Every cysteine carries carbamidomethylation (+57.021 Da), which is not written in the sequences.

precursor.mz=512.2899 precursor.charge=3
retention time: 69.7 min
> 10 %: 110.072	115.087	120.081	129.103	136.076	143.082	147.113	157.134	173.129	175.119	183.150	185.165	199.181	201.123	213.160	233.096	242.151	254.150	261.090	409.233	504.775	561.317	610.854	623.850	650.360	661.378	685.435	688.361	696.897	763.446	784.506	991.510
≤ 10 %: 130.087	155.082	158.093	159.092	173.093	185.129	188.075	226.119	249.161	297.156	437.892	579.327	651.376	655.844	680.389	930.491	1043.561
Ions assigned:
175.119: y1 +R
504.775: y8^2
561.317: y9^2 +I
610.854: y10^2 +V
661.378: y11^2 +T
696.897: y12^2 +A
143.082: b2 +AA
158.093: y1-NH3
688.361: y5-NH3
991.510: y8-NH3
297.156: b4-H2O
115.087: a2
155.082: internal AT-H2O
173.093: internal AT
173.129: internal TV-CO
185.165: internal VI-CO
201.123: internal TV
213.160: internal VI
120.081: imm(F)
Putative peptide: AAATVIGFVTCLRR
How sure: fairly confident
Cleavages seen: 6 of 13
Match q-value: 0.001
Neutral mass: 1533.848 Da
Residues whose order the peaks leave open: G7-R13

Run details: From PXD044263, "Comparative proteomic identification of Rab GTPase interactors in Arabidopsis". Organism(s): Arabidopsis thaliana. The peptides come from proteins digested with trypsin. Note that the instrument was Q Exactive.